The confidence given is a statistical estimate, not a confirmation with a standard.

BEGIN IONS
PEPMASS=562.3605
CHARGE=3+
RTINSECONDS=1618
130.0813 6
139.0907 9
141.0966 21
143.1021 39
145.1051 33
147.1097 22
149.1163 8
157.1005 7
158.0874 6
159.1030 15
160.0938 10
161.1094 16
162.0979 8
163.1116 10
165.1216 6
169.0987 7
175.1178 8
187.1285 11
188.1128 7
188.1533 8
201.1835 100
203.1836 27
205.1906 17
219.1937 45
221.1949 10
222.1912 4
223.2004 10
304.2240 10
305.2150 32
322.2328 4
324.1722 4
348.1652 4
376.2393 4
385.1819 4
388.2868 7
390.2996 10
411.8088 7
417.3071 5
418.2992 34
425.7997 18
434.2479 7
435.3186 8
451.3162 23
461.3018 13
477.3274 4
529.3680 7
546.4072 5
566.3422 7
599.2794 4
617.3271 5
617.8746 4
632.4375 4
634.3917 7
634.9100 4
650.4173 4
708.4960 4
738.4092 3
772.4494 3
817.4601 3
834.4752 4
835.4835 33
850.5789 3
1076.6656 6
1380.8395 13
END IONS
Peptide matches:
1) [+304.2054]-LK[+304.2054]PATDK[+304.2054], probability 90%
Mass error: -3.2 ppm
Share of listed intensity explained: 17%
Bond coverage: 4 of 6
Protein: Calpastatin (CAST, P20810)
Residues: 341-347
Organism: Homo sapiens
Neutral mass: 1684.060 Da
Stretches of unproven order: P3-T5
Peak assignments: a(1) 390.30; b(1) 418.30; b(2)^2 425.80; y(1) 451.32; y(2) 566.34; y(6)^2 634.39; y(5)-H2O 817.46; y(5) 835.48

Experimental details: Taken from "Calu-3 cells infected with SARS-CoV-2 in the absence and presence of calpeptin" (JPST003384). Source species: Homo sapiens. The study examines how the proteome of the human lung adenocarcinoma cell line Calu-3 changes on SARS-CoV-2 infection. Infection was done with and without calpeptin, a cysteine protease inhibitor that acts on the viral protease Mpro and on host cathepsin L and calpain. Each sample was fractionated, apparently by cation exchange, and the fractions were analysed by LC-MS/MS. Sample conditions: strain: Calu-3; material: cells. Peptides were generated by digestion with trypsin. Spectrometer: TripleTOF 5600.